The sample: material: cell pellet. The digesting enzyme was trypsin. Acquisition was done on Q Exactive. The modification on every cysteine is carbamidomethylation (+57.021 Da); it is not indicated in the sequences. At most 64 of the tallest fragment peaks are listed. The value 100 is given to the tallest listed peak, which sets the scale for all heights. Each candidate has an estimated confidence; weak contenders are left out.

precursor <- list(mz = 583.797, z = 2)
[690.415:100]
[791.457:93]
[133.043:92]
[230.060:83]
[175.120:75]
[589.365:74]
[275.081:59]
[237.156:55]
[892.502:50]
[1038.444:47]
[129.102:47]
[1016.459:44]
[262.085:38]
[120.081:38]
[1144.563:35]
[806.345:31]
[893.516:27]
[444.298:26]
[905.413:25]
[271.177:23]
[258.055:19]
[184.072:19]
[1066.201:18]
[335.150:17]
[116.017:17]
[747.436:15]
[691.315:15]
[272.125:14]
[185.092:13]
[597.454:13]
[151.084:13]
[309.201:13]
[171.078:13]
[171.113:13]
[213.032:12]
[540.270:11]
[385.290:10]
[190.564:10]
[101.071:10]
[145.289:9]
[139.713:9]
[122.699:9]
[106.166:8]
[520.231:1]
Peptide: CNTTTSTIIR
Probability correct: 0.99
Modifications: only the fixed ones
Elemental formula: C46H83N15O18S
Theoretical neutral mass: 1165.5761 Da
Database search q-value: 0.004
Neutral mass: 1165.579 Da
Fragment ions:
[690.415:100] y(6)
[791.457:93] y(7)
[133.043:92] a(1)
[230.060:83] none
[175.120:75] y(1)
[589.365:74] y(5)
[275.081:59] b(2)
[237.156:55] none
[892.502:50] y(8)
[1038.444:47] none
[129.102:47] none
[1016.459:44] none
[262.085:38] none
[120.081:38] none
[1144.563:35] none
[806.345:31] none
[893.516:27] none
[444.298:26] none
[905.413:25] none
[271.177:23] y(2)-NH3
[258.055:19] b(2)-NH3
[184.072:19] none
[1066.201:18] none
[335.150:17] none
[116.017:17] none
[747.436:15] none
[691.315:15] none
[272.125:14] none
[185.092:13] none
[597.454:13] none
[151.084:13] none
[309.201:13] none
[171.078:13] none
[171.113:13] none
[213.032:12] none
[540.270:11] none
[385.290:10] none
[190.564:10] none
[101.071:10] none
[145.289:9] none
[139.713:9] none
[122.699:9] none
[106.166:8] none
[520.231:1] none